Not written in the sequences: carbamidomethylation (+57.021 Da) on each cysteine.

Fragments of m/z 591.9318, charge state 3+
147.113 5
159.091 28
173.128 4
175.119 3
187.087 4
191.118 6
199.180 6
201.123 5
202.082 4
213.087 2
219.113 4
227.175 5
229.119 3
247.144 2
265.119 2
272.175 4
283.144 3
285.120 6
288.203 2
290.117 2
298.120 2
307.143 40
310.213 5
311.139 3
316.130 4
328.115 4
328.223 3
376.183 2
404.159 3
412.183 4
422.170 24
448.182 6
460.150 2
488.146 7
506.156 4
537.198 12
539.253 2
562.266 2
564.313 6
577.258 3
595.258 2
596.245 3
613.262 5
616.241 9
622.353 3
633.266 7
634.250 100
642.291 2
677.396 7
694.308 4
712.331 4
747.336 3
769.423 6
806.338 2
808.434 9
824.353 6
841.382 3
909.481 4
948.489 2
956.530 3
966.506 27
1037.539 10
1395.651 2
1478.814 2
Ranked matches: {"NSTYFVEWIPDN(deam)CK": "99%"}
Mass error: +1.1 ppm
Protein match: Tubulin beta chain (g.28965, A0A1B6FQ04)
Location: 337-350
Neutral mass: 1772.774 Da
Peak annotations: y1 at 147.113 | imm W at 159.091 | int. VE-CO at 201.123 | b2 at 202.082 | int. PD at 213.087 | int. VE at 229.119 | int. FV at 247.144 | int. TY at 265.119 | int. YF-CO at 283.144 | b3-H2O at 285.120 | y2-NH3 at 290.117 | int. EW-H2O at 298.120 | y2 at 307.143 | int. YF at 311.139 | int. EW at 316.130 | int. PDN(deam) at 328.115 | y3-H2O at 404.159 | y3 at 422.170 | b4-H2O at 448.182 | int. PDN(deam)C at 488.146 | y4 at 537.198 | int. YFVE at 539.253 | int. FVEW at 562.266 | b5 at 613.262 | y5-H2O at 616.241 | y5 at 634.250 | b6 at 712.331 | y6 at 747.336 | b7-NH3 at 824.353

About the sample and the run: Sample details: organism: Cuerna striata; material: spermatostyles (pooled from several males); extract: SDS-PAGE gel slice, in-gel tryptic digest; fraction: gel slice 3. Proteolytic enzyme: trypsin. Spectra were acquired on Orbitrap Fusion Lumos.